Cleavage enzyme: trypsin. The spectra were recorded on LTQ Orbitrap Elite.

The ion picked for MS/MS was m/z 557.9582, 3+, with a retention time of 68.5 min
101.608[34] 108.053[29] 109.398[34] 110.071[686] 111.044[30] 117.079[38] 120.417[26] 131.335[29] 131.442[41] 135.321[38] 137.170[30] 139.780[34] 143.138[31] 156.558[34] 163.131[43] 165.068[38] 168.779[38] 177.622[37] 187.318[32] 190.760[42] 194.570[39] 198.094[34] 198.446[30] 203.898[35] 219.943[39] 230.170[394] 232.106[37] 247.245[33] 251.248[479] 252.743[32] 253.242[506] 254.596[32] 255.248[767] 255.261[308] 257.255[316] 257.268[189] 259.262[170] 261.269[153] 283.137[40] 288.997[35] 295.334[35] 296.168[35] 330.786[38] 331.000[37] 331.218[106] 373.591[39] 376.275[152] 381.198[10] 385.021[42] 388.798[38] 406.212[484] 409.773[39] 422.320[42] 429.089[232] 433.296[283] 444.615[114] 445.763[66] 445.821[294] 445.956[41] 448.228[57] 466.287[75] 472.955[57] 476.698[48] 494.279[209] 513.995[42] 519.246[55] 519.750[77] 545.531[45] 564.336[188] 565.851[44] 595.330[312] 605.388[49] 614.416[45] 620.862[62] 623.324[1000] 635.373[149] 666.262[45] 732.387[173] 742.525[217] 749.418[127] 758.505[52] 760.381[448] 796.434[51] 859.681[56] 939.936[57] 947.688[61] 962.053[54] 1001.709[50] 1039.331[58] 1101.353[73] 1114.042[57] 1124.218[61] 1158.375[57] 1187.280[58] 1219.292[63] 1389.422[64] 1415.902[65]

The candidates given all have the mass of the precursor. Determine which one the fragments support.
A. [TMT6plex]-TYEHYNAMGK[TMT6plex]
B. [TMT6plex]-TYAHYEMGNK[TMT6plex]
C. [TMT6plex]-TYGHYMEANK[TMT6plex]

Option A. Matches (b and y ions) = 10 for A, 3 for B and 3 for C.

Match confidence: near certain, 99%
Explained peaks: 376.275: y_1+; 433.296: y_2+; 564.336: y_3+; 635.373: y_4+; 749.418: y_5+; 331.218: b_1+; 494.279: b_2+; 623.324: b_3+; 760.381: b_4+; 519.246: b_6++; 732.387: y_5-NH3+; 448.228: y_6-NH3++; 466.287: a_2+; 595.330: a_3+; 110.071: imm. H; 230.170: tag ion